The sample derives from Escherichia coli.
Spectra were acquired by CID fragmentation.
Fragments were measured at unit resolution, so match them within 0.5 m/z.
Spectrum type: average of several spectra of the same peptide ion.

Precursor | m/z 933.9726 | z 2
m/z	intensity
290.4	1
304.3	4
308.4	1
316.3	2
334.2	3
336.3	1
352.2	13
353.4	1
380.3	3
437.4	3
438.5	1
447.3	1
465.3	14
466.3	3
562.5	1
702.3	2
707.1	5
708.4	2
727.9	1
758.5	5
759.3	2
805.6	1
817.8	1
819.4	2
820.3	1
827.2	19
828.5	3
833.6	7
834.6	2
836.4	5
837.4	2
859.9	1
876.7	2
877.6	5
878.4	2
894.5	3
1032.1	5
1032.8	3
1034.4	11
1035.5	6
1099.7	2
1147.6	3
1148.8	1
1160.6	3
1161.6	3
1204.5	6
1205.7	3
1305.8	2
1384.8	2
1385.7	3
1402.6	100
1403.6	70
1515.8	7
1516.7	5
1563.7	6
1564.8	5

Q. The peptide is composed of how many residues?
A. 16 residues in total.

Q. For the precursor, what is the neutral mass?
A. 1865.931 Da, found by subtracting 1.00728 from the m/z and multiplying the difference by 2.

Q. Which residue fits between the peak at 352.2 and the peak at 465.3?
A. Delta = 113.1; match: leucine or isoleucine (L/I) (residue mass 113.1).

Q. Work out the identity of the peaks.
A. 304.3 is y2, 707.1 is y5, 836.4 is y6, 1034.4 is y8, 1147.6 is y9, 1204.5 is y10, 1305.8 is y11, 1402.6 is y12, 1515.8 is y13, 758.5 is y13++, 827.2 is y14++, 877.6 is y15++, 352.2 is b3, 465.3 is b4, 833.6 is b8, 1160.6 is b11, 1563.7 is b14, 1385.7 is y12-NH3, 334.2 is b3-H2O, 447.3 is b4-H2O, 437.4 is a4, 353.4 is b3 isotope, 466.3 is b4 isotope, 834.6 is b8 isotope, 837.4 is y6 isotope, 1035.5 is y8 isotope, 1161.6 is b11 isotope, 1205.7 is y10 isotope, 1403.6 is y12 isotope, 1516.7 is y13 isotope, 1564.8 is b14 isotope

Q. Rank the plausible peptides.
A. ITHLPTGIVVEC[Carbamidomethyl]QDER
How sure: confident, 99%

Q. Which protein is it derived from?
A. Peptide chain release factor RF1 (prfA, P0A7I0), residues 246 to 261.

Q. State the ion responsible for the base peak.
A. The signal at m/z 1402.6 is annotated y12: the last 12 residues (PTGIVVECQDER), charge 1+.